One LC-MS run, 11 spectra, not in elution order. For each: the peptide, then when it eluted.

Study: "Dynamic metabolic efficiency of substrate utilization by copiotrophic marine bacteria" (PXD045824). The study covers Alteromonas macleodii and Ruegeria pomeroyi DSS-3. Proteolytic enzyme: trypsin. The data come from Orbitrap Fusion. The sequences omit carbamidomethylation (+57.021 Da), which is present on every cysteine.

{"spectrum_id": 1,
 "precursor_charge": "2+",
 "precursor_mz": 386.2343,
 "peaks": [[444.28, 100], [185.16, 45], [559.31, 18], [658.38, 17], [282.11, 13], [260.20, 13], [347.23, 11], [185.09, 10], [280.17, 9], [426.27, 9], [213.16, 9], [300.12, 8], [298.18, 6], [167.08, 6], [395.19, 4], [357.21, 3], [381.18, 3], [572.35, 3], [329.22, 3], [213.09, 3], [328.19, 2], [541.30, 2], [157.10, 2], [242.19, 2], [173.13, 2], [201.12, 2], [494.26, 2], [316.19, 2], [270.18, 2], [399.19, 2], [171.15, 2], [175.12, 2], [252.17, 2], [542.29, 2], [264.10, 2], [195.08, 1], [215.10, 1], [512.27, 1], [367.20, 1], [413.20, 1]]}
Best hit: IVDPSIK - confident
Peak identities:
int PS-CO: 157.10
int PS-H2O: 167.08
int SI-CO: 173.13
int PS: 185.09
a2+: 185.16
int SI: 201.12
int DP: 213.09
b2+: 213.16
int VD: 215.10
y2-H2O+: 242.19
y2+: 260.20
int PSI-H2O: 280.17
int DPS-H2O: 282.11
int PSI: 298.18
int DPS: 300.12
b3+: 328.19
y3-H2O+: 329.22
y3+: 347.23
int VDPS: 399.19
int DPSI: 413.20
y4-H2O+: 426.27
y4+: 444.28
b5-H2O+: 494.26
b5+: 512.27
y5-H2O+: 541.30
y5+: 559.31
y6+: 658.38
RT (min): 44.2

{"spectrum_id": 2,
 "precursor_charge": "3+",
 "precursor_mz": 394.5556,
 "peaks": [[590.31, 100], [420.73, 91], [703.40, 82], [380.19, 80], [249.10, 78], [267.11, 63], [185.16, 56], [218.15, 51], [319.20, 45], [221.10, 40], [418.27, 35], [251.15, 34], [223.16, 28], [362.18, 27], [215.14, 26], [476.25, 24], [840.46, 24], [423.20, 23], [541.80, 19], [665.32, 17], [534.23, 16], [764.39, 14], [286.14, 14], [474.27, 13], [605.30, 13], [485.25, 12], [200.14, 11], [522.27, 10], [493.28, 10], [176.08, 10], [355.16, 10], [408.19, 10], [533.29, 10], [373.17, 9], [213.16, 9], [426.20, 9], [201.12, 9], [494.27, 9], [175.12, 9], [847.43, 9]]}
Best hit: VLEHLGDVTAK - confident
Peak identities:
a2+: 185.16
y2-H2O+: 200.14
y2-NH3+: 201.12
b2+: 213.16
y2+: 218.15
int HL-CO: 223.16
int EH-H2O: 249.10
int HL: 251.15
int EH: 267.11
int LGD: 286.14
y3+: 319.20
int LEH-H2O: 362.18
int GDVT: 373.17
int LEH: 380.19
y4+: 418.27
y8++: 420.73
int HLGD: 423.20
y9-H2O++: 476.25
y9++: 485.25
int LEHL: 493.28
y5+: 533.29
y10++: 541.80
y6+: 590.31
y7+: 703.40
b7+: 764.39
y8+: 840.46
RT (min): 54.5

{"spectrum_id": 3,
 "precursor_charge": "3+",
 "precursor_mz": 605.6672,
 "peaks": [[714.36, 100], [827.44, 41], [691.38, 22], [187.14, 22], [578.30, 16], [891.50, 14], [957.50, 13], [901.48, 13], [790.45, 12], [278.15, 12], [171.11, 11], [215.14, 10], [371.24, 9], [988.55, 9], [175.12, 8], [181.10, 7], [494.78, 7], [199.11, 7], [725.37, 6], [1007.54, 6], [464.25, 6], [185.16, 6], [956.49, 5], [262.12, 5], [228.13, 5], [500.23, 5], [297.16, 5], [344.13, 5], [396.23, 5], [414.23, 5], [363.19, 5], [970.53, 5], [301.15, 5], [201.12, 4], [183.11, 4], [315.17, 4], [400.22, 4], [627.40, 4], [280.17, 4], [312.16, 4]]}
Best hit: TLRPMDLPTVINSVMK - confident
Peak identities:
int PT-CO: 171.11
int PT-H2O: 181.10
int TV-H2O: 183.11
a2+: 187.14
int PT: 199.11
int TV: 201.12
b2+: 215.14
int IN: 228.13
y2+: 278.15
int INS-H2O: 297.16
int NSV: 301.15
int INS: 315.17
int PMD: 344.13
b3+: 371.24
int VINS: 414.23
y4+: 464.25
y9++: 494.78
int RPMD: 500.23
y5+: 578.30
y6+: 691.38
b6+: 714.36
y7+: 790.45
b7+: 827.44
y8+: 891.50
y9-H2O+: 970.53
y9+: 988.55
b9-H2O+: 1007.54
RT (min): 119.1

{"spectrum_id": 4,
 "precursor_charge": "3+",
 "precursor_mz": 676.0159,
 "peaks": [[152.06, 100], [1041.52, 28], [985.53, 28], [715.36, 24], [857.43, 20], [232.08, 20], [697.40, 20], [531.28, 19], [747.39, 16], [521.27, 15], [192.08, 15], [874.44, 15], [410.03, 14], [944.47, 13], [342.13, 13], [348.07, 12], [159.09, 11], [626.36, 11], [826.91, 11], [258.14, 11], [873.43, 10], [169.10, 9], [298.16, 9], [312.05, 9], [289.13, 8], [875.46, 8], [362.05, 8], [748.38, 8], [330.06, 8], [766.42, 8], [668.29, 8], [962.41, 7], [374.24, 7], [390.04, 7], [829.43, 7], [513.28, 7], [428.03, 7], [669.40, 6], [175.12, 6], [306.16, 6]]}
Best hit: INREIACKPAGTPEDVQK - confident
Peak identities:
y2-NH3+: 258.14
int PED: 342.13
y3+: 374.24
b4+: 513.28
y10++: 521.27
b5+: 626.36
a6+: 669.40
b6+: 697.40
y6+: 715.36
y14-H2O++: 748.38
b15++: 826.91
a7+: 829.43
b7+: 857.43
y8+: 873.43
y9+: 944.47
b8+: 985.53
y10+: 1041.52
RT (min): 43.6

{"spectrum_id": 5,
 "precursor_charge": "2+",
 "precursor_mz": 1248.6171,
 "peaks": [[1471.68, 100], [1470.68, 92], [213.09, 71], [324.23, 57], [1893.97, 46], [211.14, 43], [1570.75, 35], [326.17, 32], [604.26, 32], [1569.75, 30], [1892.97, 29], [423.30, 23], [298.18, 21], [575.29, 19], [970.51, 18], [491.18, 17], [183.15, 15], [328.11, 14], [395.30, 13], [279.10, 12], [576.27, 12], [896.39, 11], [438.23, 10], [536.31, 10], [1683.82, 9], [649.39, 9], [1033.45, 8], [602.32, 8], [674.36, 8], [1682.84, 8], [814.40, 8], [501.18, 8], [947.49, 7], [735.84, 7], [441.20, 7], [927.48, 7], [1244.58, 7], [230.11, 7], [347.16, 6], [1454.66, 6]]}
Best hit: YDPDIPLIVPECNPQAVHGYAK - confident
Peak identities:
b2+: 279.10
int IPL: 324.23
int PDI: 326.17
int DPD: 328.11
int PLIV: 423.30
y4+: 438.23
int DPDI: 441.20
b4+: 491.18
int PECN: 501.18
int PDIPL: 536.31
y5+: 575.29
b5+: 604.26
int PDIPLI: 649.39
y6+: 674.36
y13++: 735.84
b7+: 814.40
b8+: 927.48
y9+: 970.51
y11+: 1244.58
y13+: 1470.68
y13+ isotope: 1471.68
y14+: 1569.75
y14+ isotope: 1570.75
y15+: 1682.84
y17+: 1892.97
y17+ isotope: 1893.97
RT (min): 96.3

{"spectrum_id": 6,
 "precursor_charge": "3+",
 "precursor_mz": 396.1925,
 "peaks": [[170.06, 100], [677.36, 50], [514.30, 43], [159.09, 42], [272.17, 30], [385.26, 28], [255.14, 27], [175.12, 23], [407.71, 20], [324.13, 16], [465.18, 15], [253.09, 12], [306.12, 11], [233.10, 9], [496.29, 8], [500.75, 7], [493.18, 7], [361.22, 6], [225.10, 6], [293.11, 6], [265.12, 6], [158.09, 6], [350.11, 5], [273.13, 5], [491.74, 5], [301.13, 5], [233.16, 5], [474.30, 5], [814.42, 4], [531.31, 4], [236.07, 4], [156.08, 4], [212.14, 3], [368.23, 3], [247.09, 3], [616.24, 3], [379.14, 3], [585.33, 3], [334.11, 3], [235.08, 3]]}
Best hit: WADHYELPR - confident
Peak identities:
y1-NH3+: 158.09
Imm-W: 159.09
y1+: 175.12
int DH-CO: 225.10
int DH: 253.09
y2-NH3+: 255.14
int YE-CO: 265.12
y2+: 272.17
int HY-CO: 273.13
int YE: 293.11
int HY: 301.13
int ADH: 324.13
y3-NH3+: 368.23
y3+: 385.26
y6++: 407.71
y8-H2O++: 491.74
y4-H2O+: 496.29
y8++: 500.75
y4+: 514.30
y5+: 677.36
y6+: 814.42
RT (min): 66.7

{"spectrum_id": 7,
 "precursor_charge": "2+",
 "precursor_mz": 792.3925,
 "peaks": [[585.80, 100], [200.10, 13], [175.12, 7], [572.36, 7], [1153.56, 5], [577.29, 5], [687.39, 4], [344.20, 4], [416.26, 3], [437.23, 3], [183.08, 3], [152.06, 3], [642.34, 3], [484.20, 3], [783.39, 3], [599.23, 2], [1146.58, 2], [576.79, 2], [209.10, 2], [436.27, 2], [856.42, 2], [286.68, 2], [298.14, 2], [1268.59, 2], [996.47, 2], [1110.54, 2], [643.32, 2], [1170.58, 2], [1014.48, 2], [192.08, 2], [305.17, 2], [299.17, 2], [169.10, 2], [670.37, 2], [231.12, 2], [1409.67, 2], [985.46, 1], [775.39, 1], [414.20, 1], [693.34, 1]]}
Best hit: AQVDPAEADDRLQR - confident
Peak identities:
int PA: 169.10
y1+: 175.12
b2-NH3+: 183.08
b2+: 200.10
int PAE: 298.14
b3+: 299.17
b4+: 414.20
y3+: 416.26
y7++: 437.23
int PAEAD: 484.20
y4+: 572.36
y10-H2O++: 576.79
y10-NH3++: 577.29
y10++: 585.80
int PAEADD: 599.23
y11++: 643.32
y5-NH3+: 670.37
y5+: 687.39
precursor-H2O++: 783.39
y7-NH3+: 856.42
y8-NH3+: 985.46
y10-NH3+: 1153.56
y10+: 1170.58
y11-NH3+: 1268.59
b13+: 1409.67
RT (min): 49.7

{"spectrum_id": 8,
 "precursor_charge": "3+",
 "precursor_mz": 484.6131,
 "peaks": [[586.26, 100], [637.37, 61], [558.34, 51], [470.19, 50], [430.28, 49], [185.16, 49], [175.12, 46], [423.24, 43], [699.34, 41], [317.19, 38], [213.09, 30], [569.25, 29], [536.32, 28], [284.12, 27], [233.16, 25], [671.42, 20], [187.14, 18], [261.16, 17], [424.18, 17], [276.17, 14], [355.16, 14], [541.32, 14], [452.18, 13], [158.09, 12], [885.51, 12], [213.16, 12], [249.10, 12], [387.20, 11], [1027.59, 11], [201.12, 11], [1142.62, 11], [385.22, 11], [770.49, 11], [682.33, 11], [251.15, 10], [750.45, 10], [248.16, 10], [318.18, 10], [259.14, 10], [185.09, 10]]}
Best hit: LVPDAADVLQIAAR - confident
Peak identities:
y1-NH3+: 158.09
y1+: 175.12
a2+: 185.16
b2+: 213.16
int PDA: 284.12
y3+: 317.19
int PDAA: 355.16
y4+: 430.28
int PDAAD: 470.19
y5+: 558.34
int PDAADV: 569.25
y6+: 671.42
y7+: 770.49
y8+: 885.51
y10+: 1027.59
y11+: 1142.62
Probably co-isolated: QRGEDILTLFTR [z=3] - y2+ 276.17, y3+ 423.24, y4+ 536.32, b5+ 586.26, y5+ 637.37, b6+ 699.34, y6+ 750.45
RT (min): 108.3

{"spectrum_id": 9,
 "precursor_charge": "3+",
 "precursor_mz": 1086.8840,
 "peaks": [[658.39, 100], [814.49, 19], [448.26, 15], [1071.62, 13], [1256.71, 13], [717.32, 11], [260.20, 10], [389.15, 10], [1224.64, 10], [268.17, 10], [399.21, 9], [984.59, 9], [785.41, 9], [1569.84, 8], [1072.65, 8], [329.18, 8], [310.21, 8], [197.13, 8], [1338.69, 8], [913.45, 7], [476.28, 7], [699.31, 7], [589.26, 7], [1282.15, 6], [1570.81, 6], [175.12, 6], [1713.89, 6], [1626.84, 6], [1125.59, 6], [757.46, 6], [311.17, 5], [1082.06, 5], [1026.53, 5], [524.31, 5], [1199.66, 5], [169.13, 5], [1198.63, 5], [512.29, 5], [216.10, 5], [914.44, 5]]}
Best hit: LSQMEQPVLVDTGFSGPSEGQSGLGVPLGMLK - confident
Peak identities:
int PV-CO: 169.13
int PV: 197.13
int SQ: 216.10
y2+: 260.20
int PLG: 268.17
int PVL: 310.21
b3-H2O+: 311.17
b3+: 329.18
int QME: 389.15
int PLGM: 399.21
y4+: 448.26
int PLGML: 512.29
int PVLVD: 524.31
b5+: 589.26
y6+: 658.39
b6-H2O+: 699.31
b6+: 717.32
y7+: 757.46
y16++: 785.41
y8+: 814.49
b8+: 913.45
y10+: 984.59
b9+: 1026.53
y11+: 1071.62
b10+: 1125.59
y12+: 1199.66
y13+: 1256.71
y16+: 1569.84
y17+: 1626.84
y18+: 1713.89
RT (min): 126.6

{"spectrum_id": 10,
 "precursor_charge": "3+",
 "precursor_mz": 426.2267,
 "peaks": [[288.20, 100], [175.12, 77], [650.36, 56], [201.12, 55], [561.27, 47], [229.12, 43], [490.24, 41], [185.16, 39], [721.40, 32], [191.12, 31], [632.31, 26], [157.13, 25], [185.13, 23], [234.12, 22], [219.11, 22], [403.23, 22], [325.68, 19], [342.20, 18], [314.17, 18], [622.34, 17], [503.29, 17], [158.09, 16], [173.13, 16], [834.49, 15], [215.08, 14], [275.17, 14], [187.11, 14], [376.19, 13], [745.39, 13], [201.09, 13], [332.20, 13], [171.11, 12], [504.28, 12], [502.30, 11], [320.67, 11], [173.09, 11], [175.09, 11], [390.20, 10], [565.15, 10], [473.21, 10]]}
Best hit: AFLAELAANNSR - confident
Peak identities:
y1-NH3+: 158.09
y1+: 175.12
a2+: 191.12
b2+: 219.11
int LAE: 314.17
b3+: 332.20
y3+: 376.19
b4+: 403.23
y4-NH3+: 473.21
y4+: 490.24
y5+: 561.27
y6+: 632.31
y7+: 745.39
RT (min): 84.2

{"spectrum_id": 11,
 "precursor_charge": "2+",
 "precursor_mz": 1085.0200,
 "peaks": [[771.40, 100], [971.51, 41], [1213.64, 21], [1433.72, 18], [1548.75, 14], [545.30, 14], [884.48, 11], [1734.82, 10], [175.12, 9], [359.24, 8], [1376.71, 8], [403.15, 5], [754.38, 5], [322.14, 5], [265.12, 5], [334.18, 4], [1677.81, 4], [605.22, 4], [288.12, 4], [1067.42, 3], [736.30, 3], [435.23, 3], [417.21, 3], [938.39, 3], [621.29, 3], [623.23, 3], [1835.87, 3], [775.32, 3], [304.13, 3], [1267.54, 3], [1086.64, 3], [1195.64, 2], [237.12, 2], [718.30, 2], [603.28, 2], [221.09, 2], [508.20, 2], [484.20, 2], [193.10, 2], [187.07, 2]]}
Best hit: LGYTGEDGYEISIPEGEAIR - confident
Peak identities:
y1+: 175.12
int GE: 187.07
int GY-CO: 193.10
int GY: 221.09
int YT-CO: 237.12
int YT: 265.12
int TGE: 288.12
int GYT-H2O: 304.13
int GYT: 322.14
b3+: 334.18
y3+: 359.24
int TGED: 403.15
b4-H2O+: 417.21
b4+: 435.23
int PEGEA: 484.20
y5+: 545.30
b6-H2O+: 603.28
b6+: 621.29
b7-H2O+: 718.30
y7-NH3+: 754.38
y7+: 771.40
b8-H2O+: 775.32
y8+: 884.48
b9-H2O+: 938.39
y9+: 971.51
y11-H2O+: 1195.64
y11+: 1213.64
b12-H2O+: 1267.54
y12+: 1376.71
y13+: 1433.72
y14+: 1548.75
y16+: 1734.82
y17+: 1835.87
RT (min): 101.1